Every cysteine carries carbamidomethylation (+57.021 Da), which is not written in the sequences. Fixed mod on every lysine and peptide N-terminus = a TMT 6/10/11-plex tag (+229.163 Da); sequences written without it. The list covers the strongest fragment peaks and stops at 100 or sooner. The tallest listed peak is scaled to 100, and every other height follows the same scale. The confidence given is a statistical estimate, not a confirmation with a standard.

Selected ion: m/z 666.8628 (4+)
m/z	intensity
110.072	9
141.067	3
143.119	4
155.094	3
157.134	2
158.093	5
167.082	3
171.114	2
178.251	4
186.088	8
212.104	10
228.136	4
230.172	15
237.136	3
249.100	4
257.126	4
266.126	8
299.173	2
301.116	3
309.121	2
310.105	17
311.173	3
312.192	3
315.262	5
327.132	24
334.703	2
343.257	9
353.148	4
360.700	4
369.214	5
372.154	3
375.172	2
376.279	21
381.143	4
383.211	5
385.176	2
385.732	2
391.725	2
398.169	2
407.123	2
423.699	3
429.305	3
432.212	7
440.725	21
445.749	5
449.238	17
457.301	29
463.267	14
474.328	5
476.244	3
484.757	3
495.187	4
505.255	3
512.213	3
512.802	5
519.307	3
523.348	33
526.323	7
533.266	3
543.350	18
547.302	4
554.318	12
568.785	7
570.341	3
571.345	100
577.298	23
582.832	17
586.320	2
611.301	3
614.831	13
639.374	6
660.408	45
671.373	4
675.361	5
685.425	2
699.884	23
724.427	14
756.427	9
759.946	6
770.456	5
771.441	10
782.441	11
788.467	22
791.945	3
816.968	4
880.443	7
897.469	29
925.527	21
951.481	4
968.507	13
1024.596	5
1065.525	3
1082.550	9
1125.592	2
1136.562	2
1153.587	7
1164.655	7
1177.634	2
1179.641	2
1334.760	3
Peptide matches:
- INNPNDANALGIGM[+15.9949]VHQHFK 99%
Mods: oxidation on M14
Calculated mass: 2663.4008 Da
Mass error: +8.0 ppm
Explained intensity: 75%
Cleavages seen: 18 of 19
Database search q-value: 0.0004
Matched peaks: 110.072 -> immonium H | 143.119 -> int LG-CO | 158.093 -> int AN-CO | 171.114 -> int LG | 186.088 -> int AN | 212.104 -> int NP | 228.136 -> int GIG | 230.172 -> intact tag | 237.136 -> int VH | 257.126 -> int ANA | 266.126 -> int HQ | 299.173 -> int NAL | 301.116 -> int NDA | 315.262 -> a_1 | 327.132 -> int PND | 343.257 -> b_1 | 372.154 -> int DANA | 375.172 -> int GIGM[+15.9949] | 376.279 -> y_1 | 398.169 -> int PNDA | 429.305 -> a_2 | 457.301 -> b_2 | 463.267 -> y_5++ | 512.213 -> int PNDAN | 512.802 -> y_6++ | 523.348 -> y_2 | 543.350 -> a_3 | 554.318 -> b_3-NH3 | 571.345 -> b_3 | 582.832 -> y_8-CH4SO++ | 586.320 -> y_7++ | 614.831 -> y_8++ | 639.374 -> y_9-CH4SO++ | 660.408 -> y_3 | 671.373 -> y_9++ | 699.884 -> y_10++ | 724.427 -> y_11-CH4SO++ | 756.427 -> y_11++ | 759.946 -> y_12-CH4SO++ | 770.456 -> y_4-H2O | 771.441 -> y_4-NH3 | 782.441 -> b_5 | 788.467 -> y_4 | 791.945 -> y_12++ | 880.443 -> b_6-NH3 | 897.469 -> b_6 | 925.527 -> y_5 | 951.481 -> b_7-NH3 | 968.507 -> b_7 | 1024.596 -> y_6 | 1065.525 -> b_8-NH3 | 1082.550 -> b_8 | 1125.592 -> a_9 | 1136.562 -> b_9-NH3 | 1153.587 -> b_9 | 1164.655 -> y_8-CH4SO | 1334.760 -> y_10-CH4SO

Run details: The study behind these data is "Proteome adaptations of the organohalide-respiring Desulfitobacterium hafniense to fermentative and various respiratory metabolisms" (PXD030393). The sample derives from Desulfitobacterium hafniense DCB-2. Experimental condition: strain: DCB-2; material: cells; extract: OFF-Gel peptide fraction; fraction: 09. The peptides come from proteins digested with trypsin. Mass spectrometer: Orbitrap Fusion Lumos. Fragmentation method: HCD.